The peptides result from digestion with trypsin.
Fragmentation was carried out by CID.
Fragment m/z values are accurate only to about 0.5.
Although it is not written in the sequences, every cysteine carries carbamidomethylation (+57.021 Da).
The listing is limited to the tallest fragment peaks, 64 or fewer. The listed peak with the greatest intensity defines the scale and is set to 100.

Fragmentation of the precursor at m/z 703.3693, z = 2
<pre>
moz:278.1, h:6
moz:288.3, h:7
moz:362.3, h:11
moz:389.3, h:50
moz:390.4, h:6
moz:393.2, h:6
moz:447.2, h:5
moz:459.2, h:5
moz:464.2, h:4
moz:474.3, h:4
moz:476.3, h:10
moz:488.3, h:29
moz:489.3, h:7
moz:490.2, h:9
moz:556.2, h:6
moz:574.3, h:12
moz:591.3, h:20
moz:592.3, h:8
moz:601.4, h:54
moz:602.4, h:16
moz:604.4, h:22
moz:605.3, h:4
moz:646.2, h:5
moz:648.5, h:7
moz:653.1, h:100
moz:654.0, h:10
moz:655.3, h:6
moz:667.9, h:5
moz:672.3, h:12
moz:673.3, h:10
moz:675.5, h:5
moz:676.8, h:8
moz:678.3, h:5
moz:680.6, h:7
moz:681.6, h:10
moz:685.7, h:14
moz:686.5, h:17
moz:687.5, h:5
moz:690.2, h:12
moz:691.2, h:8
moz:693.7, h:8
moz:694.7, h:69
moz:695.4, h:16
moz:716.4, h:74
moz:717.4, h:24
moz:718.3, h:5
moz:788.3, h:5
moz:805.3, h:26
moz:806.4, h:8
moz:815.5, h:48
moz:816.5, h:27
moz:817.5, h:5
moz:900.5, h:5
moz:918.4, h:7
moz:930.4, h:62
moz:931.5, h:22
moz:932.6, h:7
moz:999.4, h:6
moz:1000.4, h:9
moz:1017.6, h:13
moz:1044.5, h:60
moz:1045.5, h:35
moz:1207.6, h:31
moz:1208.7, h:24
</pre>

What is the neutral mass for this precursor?
Result 1404.724 Da; calc: (m/z − 1.00728) × 2.

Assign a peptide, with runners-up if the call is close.
TPYNDVDLVTIR
Est. probability: 99%

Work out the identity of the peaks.
288.3: y(2)
389.3: y(3)
488.3: y(4)
601.4: y(5)
716.4: y(6)
815.5: y(7)
930.4: y(8)
1044.5: y(9)
1207.6: y(10)
604.4: y(10)++
653.1: y(11)++
362.3: b(3)
476.3: b(4)
591.3: b(5)
690.2: b(6)
805.3: b(7)
918.4: b(8)
1017.6: b(9)
459.2: b(4)-NH3
574.3: b(5)-NH3
672.3: b(6)-H2O
788.3: b(7)-NH3
900.5: b(8)-H2O
999.4: b(9)-H2O
1000.4: b(9)-NH3
694.7: precursor-H2O++
390.4: y(3) iso1
489.3: y(4) iso1
592.3: b(5) iso1
602.4: y(5) iso1
717.4: y(6) iso1
806.4: b(7) iso1
816.5: y(7) iso1
931.5: y(8) iso1
1045.5: y(9) iso1
1208.7: y(10) iso1

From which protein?
Isocitrate dehydrogenase [NAD] subunit, mitochondrial (A0A8W8HLL3), residues 136 to 147 (not unique: other genes encoding it, 5).

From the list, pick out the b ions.
b3, b4, b5, b6, b7, b8 and b9.

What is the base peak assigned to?
m/z 653.1 is labelled y(11)++, which refers to the last 11 residues (PYNDVDLVTIR), charge 2+.

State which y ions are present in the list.
y2, y3, y4, y5, y6, y7, y8, y9, y10 and y11.